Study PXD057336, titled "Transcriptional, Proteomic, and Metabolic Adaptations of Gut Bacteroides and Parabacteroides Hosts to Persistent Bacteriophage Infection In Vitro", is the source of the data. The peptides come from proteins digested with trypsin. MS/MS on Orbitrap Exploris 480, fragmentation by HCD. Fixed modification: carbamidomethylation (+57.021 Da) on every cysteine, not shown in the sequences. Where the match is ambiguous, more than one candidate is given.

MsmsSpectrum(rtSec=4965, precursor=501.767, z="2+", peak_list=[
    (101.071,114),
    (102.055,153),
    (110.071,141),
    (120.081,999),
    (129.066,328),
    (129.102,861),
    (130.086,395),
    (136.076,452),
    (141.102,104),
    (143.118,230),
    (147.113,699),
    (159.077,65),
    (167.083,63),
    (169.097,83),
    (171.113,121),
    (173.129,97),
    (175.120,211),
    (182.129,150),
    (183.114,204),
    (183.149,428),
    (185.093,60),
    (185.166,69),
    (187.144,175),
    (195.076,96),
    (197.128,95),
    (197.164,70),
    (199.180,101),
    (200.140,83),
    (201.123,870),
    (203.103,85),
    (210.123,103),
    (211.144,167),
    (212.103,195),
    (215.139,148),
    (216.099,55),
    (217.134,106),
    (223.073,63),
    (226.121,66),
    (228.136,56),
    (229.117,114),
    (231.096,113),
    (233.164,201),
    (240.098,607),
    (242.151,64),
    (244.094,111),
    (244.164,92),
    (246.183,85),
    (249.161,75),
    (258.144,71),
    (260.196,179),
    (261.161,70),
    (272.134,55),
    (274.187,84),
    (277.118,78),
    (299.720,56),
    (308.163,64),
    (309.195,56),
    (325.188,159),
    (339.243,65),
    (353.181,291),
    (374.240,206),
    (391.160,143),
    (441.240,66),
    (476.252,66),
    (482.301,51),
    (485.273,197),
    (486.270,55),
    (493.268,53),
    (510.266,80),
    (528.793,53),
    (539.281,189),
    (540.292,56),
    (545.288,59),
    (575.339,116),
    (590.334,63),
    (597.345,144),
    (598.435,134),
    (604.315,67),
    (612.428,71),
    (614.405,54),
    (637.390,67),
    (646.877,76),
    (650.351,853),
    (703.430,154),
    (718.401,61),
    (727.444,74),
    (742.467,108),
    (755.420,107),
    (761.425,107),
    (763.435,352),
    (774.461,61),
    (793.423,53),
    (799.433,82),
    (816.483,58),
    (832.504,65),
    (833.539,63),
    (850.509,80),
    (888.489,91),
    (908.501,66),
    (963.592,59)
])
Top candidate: (pyro)-QQLFENIK
Confidence: 0.98
Modified residues: cyclisation to pyroglutamate on the N-terminus | Monoisotopic mass: 1001.5182 Da | Backbone bonds with an ion: 5 of 7 | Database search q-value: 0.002 | Residues the ladder does not order: Q1-Q2, F4-E5
Peak labels: [(101.07, "imm(Q)"), (102.06, "imm(E)"), (120.08, "imm(F)"), (129.10, "y1-18"), (130.09, "y1-17"), (147.11, "y1"), (212.10, "a2"), (223.07, "b2-17"), (240.10, "b2"), (260.20, "y2"), (325.19, "a3"), (353.18, "b3"), (374.24, "y3"), (391.16, "int. FEN"), (485.27, "y4-18"), (650.35, "y5"), (763.44, "y6")]